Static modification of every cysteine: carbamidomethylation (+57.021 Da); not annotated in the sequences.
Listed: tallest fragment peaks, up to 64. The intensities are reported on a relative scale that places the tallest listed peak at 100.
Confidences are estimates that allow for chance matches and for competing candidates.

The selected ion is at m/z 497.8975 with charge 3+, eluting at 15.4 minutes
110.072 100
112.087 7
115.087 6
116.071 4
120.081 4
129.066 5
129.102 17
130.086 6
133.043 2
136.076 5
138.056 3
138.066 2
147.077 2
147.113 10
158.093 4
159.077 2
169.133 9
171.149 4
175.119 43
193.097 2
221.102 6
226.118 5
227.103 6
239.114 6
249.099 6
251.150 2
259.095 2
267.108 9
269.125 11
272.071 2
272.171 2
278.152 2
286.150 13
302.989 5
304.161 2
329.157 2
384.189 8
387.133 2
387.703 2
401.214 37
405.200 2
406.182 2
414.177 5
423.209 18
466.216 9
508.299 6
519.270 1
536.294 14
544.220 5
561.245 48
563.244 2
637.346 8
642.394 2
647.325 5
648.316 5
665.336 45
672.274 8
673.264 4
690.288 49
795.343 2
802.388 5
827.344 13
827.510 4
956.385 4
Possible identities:
  ERHLEHECPER (0.99)
Intensity explained: 80%
Backbone bonds with an ion: 9 of 10
Protein: TNF receptor-associated factor 2 (TRAF2, Q12933)
Species: Homo sapiens
Residues whose order the peaks leave open: E1-R2
Peak identities: {"y1 +R": 175.119, "y2 +E": 304.161, "y3 +P": 401.214, "y4 +C": 561.245, "y5 +E": 690.288, "y6 +H": 827.344, "y6 2+": 414.177, "y7 +E": 956.385, "b2 +ER": 286.150, "b3 +H": 423.209, "b4 +L": 536.294, "b5 +E": 665.336, "b6 +H": 802.388, "y1-NH3": 158.093, "y3-NH3": 384.189, "y4-NH3": 544.220, "y5-H2O": 672.274, "y5-NH3": 673.264, "b2-NH3": 269.125, "b3-H2O": 405.200, "b3-NH3": 406.182, "b4-NH3": 519.270, "b5-H2O": 647.325, "b5-NH3": 648.316, "a4": 508.299, "a5": 637.346, "PE internal": 227.103, "EH-CO internal": 239.114, "EH-H2O internal": 249.099, "HL internal": 251.150, "EH internal": 267.108, "ECP internal": 387.133, "immonium H": 110.072, "immonium R-NH3": 112.087, "immonium C(cam)": 133.043}

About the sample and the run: The analysed material came from Homo sapiens. Sample details: material: cell line; strain: OVCAR5. Cleaved with trypsin. Fragmentation technique: HCD.